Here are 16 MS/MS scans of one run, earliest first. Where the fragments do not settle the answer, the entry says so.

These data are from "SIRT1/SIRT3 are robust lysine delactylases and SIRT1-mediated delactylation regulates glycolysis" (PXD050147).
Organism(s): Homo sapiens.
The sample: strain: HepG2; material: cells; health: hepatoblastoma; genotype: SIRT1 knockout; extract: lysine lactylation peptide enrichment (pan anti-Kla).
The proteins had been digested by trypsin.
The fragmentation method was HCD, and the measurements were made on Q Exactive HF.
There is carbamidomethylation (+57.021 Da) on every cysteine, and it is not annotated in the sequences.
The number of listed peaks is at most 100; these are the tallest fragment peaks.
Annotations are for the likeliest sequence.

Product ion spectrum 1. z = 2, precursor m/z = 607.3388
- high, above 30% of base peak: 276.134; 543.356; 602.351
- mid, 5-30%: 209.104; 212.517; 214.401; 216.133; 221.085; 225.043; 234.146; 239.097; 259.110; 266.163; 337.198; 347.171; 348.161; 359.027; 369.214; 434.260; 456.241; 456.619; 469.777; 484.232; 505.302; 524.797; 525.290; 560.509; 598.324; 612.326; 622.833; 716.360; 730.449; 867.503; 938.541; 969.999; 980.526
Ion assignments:
234.146 y2
434.260 y3
505.302 y4
602.351 y5
730.449 y6
867.503 y7
938.541 y8
469.777 y8 2+
276.134 b2
347.171 b3
484.232 b4
612.326 b5
980.526 b8
216.133 y2-H2O
524.797 y9-H2O 2+
259.110 b2-NH3
209.104 internal AH
266.163 internal HK
337.198 internal AHK
369.214 internal PAK[+72.0211]
Top hit: FQAHKPAK[+72.0211]SK (75%)

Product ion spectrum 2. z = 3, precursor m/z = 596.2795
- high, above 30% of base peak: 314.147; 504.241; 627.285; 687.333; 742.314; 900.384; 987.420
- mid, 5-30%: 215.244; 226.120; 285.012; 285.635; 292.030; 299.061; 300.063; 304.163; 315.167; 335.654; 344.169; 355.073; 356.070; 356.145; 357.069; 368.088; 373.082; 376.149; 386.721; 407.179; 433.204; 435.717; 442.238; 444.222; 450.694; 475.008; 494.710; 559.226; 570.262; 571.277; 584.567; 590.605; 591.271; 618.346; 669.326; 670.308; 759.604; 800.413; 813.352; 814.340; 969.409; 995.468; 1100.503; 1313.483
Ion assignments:
304.163 y2
433.204 y3
570.262 y4
285.635 y4 2+
627.285 y5
314.147 y5 2+
742.314 y6
813.352 y7
407.179 y7 2+
900.384 y8
450.694 y8 2+
987.420 y9
1100.503 y10
687.333 b5
344.169 b5 2+
800.413 b6
444.222 b7 2+
969.409 y9-H2O
669.326 b5-H2O
670.308 b5-NH3
335.654 b5-NH3 2+
435.717 b7-NH3 2+
590.605 parent-NH3 3+
Top hit: K[+72.0211]DENKLSSAN[+0.9840]GHEER (40%)

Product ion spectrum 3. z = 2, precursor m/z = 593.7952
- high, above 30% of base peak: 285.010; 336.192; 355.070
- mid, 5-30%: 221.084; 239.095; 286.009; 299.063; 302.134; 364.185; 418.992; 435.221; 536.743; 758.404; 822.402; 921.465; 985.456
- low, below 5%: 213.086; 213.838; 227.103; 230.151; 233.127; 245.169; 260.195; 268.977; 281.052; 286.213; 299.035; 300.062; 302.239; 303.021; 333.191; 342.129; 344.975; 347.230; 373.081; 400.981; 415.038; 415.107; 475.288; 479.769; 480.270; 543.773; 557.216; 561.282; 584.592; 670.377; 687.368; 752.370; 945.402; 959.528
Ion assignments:
260.195 y2
347.230 y3
475.288 y4
822.402 y7
985.456 y8
364.185 b2
435.221 b3
687.368 y6-CH4SO
758.404 y7-CH4SO
921.465 y8-CH4SO
336.192 a2
Top hit: K[+72.0211]YAM[+15.9949]EQSIK as its M+1 isotope (70%)

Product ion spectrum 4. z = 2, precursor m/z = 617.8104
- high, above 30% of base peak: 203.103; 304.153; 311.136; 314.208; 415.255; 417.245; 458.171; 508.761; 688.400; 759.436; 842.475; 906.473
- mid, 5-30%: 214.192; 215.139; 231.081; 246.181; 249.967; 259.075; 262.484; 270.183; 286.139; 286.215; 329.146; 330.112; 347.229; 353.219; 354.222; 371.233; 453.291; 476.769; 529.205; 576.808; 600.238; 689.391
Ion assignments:
417.245 y3
688.400 y5
759.436 y6
906.473 y7
329.146 b3
842.475 y7-CH4SO
508.761 y8-H2O 2+
311.136 b3-H2O
458.171 b4-H2O
529.205 b5-H2O
286.215 internal K[+72.0211]L-CO
314.208 internal K[+72.0211]L
Top hit: EAQM[+15.9949]AAK[+72.0211]LER (40%)

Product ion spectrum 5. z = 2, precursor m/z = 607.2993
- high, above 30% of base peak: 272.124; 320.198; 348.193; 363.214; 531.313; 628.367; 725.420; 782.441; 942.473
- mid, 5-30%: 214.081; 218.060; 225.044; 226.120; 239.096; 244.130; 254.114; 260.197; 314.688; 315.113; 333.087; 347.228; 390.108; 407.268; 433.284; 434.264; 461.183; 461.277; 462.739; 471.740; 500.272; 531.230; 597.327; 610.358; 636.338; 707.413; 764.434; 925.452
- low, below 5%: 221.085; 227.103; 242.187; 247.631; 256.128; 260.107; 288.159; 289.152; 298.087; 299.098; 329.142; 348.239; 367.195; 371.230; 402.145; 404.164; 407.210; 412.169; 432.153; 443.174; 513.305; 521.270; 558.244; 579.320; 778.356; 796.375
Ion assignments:
347.228 y2
434.264 y3
531.313 y4
628.367 y5
314.688 y5 2+
725.420 y6
363.214 y6 2+
782.441 y7
942.473 y8
471.740 y8 2+
521.270 y9 2+
272.124 b3
432.153 b4
513.305 y4-H2O
610.358 y5-H2O
707.413 y6-H2O
764.434 y7-H2O
925.452 y8-NH3
462.739 y8-H2O 2+
254.114 b3-H2O
244.130 a3
218.060 internal CG
260.107 internal VC
315.113 internal CGP
412.169 internal CGPP
Top hit: DGVCGPPPSK[+72.0211]K (70%); else DGVCGPPPSKK[+72.0211] (5%)

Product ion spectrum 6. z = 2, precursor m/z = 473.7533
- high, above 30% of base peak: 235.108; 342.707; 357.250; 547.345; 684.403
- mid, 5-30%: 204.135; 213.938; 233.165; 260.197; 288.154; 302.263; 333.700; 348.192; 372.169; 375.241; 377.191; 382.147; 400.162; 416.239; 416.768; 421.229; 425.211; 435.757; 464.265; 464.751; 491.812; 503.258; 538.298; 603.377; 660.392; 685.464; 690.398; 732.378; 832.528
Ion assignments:
260.197 y2
547.345 y4
684.403 y5
342.707 y5 2+
416.239 y6 2+
400.162 b3
333.700 y5-H2O 2+
382.147 b3-H2O
235.108 a2
372.169 a3
464.751 parent-H2O 2+
288.154 internal SK[+72.0211]
425.211 internal HSK[+72.0211]
538.298 internal HSK[+72.0211]L
Top hit: DFHSK[+72.0211]LK (85%)
Calculated mass: 945.4920 Da
Error: +0.1 ppm
Backbone bonds with an ion: 4 of 6
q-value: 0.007
Stretches of unproven order: S4-K5, L6-K7

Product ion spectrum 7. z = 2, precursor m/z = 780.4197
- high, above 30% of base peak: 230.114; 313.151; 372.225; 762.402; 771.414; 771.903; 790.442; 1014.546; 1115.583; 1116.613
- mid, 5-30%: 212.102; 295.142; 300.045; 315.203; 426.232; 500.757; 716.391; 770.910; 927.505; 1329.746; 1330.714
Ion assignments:
315.203 y3
372.225 y4
790.442 y7
927.505 y8
1014.546 y9
1115.583 y10
230.114 b2
212.102 b2-H2O
313.151 b3-H2O
426.232 b4-H2O
770.910 parent-H2O 2+
771.414 parent-H2O 2+ iso1
Top hit: QTTITSHFAK[+72.0211]GPAK as its M+1 isotope (90%)
Calculated mass: 1557.8151 Da
Backbone bonds with an ion: 7 of 13
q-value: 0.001
Stretches of unproven order: Q1-T2, T3-I4, F8-K10, P12-K14

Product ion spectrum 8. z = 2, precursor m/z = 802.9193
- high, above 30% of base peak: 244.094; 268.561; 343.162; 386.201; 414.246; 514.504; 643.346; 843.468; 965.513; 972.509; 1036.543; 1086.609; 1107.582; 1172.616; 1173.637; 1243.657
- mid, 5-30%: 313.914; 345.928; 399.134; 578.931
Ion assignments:
414.246 y4
643.346 y7
843.468 y8
972.509 y9
1172.616 y11
1243.657 y12
244.094 b3-H2O
343.162 b4-H2O
Top hit: SSSVASLEK[+72.0211]GTAPAAR as its M+1 isotope (40%)

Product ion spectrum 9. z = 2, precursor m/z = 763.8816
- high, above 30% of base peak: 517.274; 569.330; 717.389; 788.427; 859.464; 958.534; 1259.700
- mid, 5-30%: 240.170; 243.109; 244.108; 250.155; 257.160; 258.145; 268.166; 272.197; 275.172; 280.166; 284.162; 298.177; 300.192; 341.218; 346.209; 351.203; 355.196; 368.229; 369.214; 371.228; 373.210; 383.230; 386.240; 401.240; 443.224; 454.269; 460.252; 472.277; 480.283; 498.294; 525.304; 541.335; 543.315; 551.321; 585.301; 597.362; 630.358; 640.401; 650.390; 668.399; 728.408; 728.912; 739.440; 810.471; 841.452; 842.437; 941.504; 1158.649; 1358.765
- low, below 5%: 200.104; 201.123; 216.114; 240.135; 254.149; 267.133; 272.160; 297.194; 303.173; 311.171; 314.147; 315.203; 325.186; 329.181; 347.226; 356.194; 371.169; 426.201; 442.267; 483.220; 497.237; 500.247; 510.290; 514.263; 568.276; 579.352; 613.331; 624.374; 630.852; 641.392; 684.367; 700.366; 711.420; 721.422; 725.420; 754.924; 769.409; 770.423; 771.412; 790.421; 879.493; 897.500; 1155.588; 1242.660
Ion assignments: -
Top hit: unassigned

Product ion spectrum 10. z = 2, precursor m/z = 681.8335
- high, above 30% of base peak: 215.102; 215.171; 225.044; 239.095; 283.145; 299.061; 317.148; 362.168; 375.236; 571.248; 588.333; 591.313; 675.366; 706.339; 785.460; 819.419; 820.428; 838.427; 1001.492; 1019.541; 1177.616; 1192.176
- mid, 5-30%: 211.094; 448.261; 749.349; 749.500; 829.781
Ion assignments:
588.333 y5
675.366 y6
838.427 y7
1001.492 y8
215.102 b2
362.168 b3
Top hit: DVFYYSPSGK[+72.0211]K (85%)
Calculated mass: 1361.6503 Da
Error: +1.6 ppm
Backbone bonds with an ion: 5 of 10
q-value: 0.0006
Stretches of unproven order: D1-V2, P7-K11

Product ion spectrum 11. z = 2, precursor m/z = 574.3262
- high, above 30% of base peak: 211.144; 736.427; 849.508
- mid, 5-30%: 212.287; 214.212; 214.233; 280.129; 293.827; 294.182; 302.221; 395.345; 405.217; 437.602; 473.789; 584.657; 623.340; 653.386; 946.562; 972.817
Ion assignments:
294.182 y2
623.340 y4
736.427 y5
849.508 y6
946.562 y7
473.789 y7 2+
405.217 y3-H2O
280.129 b3-H2O
211.144 internal PI
653.386 internal PILK[+72.0211]E
Top hit: EAPILK[+72.0211]EFK as its M+1 isotope (90%)
Calculated mass: 1145.6332 Da
Backbone bonds with an ion: 5 of 8
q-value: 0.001
Stretches of unproven order: E1-A2, K6-E7, F8-K9

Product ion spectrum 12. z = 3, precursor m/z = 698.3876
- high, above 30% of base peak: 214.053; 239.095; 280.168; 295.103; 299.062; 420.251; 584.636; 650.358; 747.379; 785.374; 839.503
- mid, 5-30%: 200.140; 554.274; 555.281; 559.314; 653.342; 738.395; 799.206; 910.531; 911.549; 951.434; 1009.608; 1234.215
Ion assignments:
839.503 y7
420.251 y7 2+
910.531 y8
1009.608 y9
785.374 b8
Top hit: QGQETAVAPSLVAPALNKPK[+72.0211] as its M+2 isotope (25%); else QGQETAVAPSLVAPALNK[+72.0211]PK as its M+2 isotope (15%)

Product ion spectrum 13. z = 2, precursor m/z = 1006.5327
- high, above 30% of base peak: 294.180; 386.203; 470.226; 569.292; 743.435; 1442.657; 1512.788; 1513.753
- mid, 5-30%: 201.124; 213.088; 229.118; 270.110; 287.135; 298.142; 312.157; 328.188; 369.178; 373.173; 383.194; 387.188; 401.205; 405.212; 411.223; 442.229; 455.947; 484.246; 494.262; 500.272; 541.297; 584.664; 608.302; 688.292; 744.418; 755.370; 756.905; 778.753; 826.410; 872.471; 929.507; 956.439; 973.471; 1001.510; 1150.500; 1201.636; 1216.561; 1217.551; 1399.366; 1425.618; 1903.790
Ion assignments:
743.435 y6
872.471 y7
1001.510 y8
1201.636 y10
1512.788 y13
756.905 y13 2+
229.118 b2
328.188 b3
500.272 b5
411.223 b4-H2O
201.124 a2
312.157 internal PDV
369.178 internal EGK[+72.0211]-H2O
383.194 internal APDV
387.188 internal EGK[+72.0211]
Top hit: IDVTAPDVSIEEPEGK[+72.0211]LK (30%); else IDVTAPDVSIEEPEGKLK[+72.0211] (10%)

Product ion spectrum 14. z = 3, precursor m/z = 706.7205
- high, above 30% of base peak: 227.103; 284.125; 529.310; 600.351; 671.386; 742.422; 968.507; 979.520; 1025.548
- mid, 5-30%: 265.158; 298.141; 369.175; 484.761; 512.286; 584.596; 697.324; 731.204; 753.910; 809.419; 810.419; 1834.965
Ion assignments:
529.310 y4
265.158 y4 2+
600.351 y5
671.386 y6
742.422 y7
968.507 y9
484.761 y9 2+
1025.548 y10
809.419 b9
979.520 b11
512.286 y4-NH3
227.103 internal PE
284.125 internal PGE
298.141 internal PEA
369.175 internal PEAA
810.419 b9 iso1
Top hit: LPGEGNAGLLGLGPEAAAPGK[+72.0211]R as its M+1 isotope (40%)

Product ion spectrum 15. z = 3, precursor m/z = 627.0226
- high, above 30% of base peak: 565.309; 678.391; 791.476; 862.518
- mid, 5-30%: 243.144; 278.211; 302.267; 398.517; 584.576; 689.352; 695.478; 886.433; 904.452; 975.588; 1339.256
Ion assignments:
565.309 y4
678.391 y5
791.476 y6
862.518 y7
975.588 y8
243.144 b2
904.452 b8
886.433 b8-H2O
Top hit: NKPTFSQTIALLNIYR (90%)
Calculated mass: 1878.0363 Da
Error: +5.1 ppm
Backbone bonds with an ion: 6 of 15
Stretches of unproven order: N1-K2, P3-T8, N13-R16

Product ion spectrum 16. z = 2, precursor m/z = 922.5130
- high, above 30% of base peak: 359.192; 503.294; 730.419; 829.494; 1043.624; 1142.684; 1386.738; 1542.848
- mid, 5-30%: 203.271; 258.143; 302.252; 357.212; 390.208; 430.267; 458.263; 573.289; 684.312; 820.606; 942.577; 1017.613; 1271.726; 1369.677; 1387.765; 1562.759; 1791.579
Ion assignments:
390.208 y3
503.294 y4
730.419 y6
829.494 y7
942.577 y8
1043.624 y9
1142.684 y10
1271.726 y11
1386.738 y12
1542.848 y14
359.192 b3
458.263 b4
573.289 b5
684.312 b6-H2O
430.267 a4
258.143 internal K[+72.0211]G
357.212 internal K[+72.0211]GV
Top hit: TK[+72.0211]GVDEVTIVNILTNR (75%)